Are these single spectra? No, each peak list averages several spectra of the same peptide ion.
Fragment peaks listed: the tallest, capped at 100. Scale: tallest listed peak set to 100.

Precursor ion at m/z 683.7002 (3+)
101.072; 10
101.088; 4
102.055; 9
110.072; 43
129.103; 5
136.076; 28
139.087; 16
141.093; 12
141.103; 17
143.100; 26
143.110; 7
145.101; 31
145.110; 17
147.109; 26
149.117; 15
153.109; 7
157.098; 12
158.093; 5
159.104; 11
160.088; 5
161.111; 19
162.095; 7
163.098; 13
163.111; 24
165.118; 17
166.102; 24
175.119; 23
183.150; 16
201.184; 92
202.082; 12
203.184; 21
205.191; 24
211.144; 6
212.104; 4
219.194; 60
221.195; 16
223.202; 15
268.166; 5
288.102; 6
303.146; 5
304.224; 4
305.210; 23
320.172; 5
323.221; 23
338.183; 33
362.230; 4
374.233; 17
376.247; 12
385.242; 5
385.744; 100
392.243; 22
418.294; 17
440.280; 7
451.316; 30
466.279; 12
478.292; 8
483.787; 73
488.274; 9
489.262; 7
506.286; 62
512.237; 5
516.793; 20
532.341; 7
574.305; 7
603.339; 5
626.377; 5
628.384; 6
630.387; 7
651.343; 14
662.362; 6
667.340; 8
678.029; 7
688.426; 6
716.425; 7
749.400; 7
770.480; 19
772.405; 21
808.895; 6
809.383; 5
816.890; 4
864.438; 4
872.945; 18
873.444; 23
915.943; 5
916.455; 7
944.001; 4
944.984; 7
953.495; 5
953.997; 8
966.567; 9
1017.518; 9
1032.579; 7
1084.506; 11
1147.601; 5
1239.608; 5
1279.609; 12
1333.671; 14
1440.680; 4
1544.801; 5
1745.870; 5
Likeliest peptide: [+304.2054]-SNPLGEDFDYRK[+304.2054]
Estimated confidence: near certain, 99%
Molecular formula: C77[13C]14H141N23[15N]2O28 | Share of listed intensity explained: 30% | Protein: Catalase-peroxidase (katG, P13029)
Peak labels: y3²⁺ at 385.74, b2 at 506.29, y1 at 451.32, imm Y at 136.08, tag ion at 305.21, b1 at 392.24, y10²⁺ at 772.41, y5²⁺ at 516.79, y3 at 770.48, y8 at 1333.67, b9 at 1279.61, b7 at 1017.52, b2-H2O at 488.27, imm E at 102.06, y8²⁺ at 667.34, a2 at 478.29, b4 at 716.43, b2-NH3 at 489.26, y6²⁺ at 574.31, y5 at 1032.58, precursor-NH3³⁺ at 678.03, a4 at 688.43, internal PLGED at 512.24, y6 at 1147.60, b3 at 603.34, internal PLG at 268.17

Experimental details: The biological material was derived from Escherichia coli. Tandem mass spectra were obtained by HCD.